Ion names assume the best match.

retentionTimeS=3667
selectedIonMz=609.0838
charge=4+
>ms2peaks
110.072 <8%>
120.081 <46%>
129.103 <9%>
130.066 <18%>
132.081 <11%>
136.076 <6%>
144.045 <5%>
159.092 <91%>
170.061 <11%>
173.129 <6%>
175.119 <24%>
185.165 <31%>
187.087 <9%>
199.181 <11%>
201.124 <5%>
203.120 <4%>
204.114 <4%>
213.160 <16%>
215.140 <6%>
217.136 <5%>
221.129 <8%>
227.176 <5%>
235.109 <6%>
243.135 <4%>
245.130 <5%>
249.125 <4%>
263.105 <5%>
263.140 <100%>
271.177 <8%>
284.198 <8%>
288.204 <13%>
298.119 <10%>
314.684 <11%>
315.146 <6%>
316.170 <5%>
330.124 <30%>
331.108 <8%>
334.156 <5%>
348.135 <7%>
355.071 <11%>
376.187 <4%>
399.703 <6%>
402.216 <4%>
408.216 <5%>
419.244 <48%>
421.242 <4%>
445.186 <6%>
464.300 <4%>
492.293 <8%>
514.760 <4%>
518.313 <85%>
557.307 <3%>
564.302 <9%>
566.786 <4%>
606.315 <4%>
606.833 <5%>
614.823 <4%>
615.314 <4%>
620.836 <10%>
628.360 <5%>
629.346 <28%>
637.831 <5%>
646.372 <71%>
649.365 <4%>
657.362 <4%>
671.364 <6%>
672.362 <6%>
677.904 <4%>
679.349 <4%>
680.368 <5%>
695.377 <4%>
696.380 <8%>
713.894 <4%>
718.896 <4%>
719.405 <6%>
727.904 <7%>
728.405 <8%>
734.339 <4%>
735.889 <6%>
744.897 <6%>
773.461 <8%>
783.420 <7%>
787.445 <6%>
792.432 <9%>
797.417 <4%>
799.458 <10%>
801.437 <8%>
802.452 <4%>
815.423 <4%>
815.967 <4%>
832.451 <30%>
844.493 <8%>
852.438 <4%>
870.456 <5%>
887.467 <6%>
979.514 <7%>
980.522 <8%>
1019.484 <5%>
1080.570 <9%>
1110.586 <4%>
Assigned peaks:
175.12	y1 +R
288.20	y2 +L
419.24	y3 +M
518.31	y4 +V
646.37	y5 +Q
832.45	y6 +W
979.51	y7 +F
1080.57	y8 +T
213.16	b2 +VI
284.20	b3 +A
492.29	b5 +AH
696.38	b7 +GF
783.42	b8 +S
870.46	b9 +S
564.30	b11^2 +KE
620.84	b12^2 +I
727.90	b14^2 +IT
801.44	b15^2 +F
672.36	b18^3 +WQV
271.18	y2-NH3
402.22	y3-NH3
629.35	y5-NH3
815.42	y6-NH3
408.22	y6-NH3^2
852.44	b9-H2O
980.52	b10-H2O
718.90	b14-H2O^2
792.43	b15-H2O^2
185.17	a2
464.30	a5
199.18	int. II-CO
215.14	int. IT
217.14	int. ML-CO
221.13	int. TF-CO
227.18	int. II
235.11	int. FS
243.14	int. EI
245.13	int. ML
249.13	int. TF
315.15	int. WQ
334.16	int. FW
110.07	immonium H
120.08	immonium F
159.09	immonium W
728.41	b14^2 M+1
Candidates:
1. VIAAHGFSSKEIITFWQVMLR: 99%
Mods: none
Error: +0.9 ppm
Intensity explained: 61%
Bonds covered: 16 of 20
Source protein: UDP-GalNAc:beta-1,3-N-acetylgalactosaminyltransferase 1 (B3GALNT1, O75752)
Position in protein: 305-325
Precursor neutral mass: 2432.306 Da

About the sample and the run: Sample source (organism): Homo sapiens. Enzyme: trypsin. Fragmented using HCD.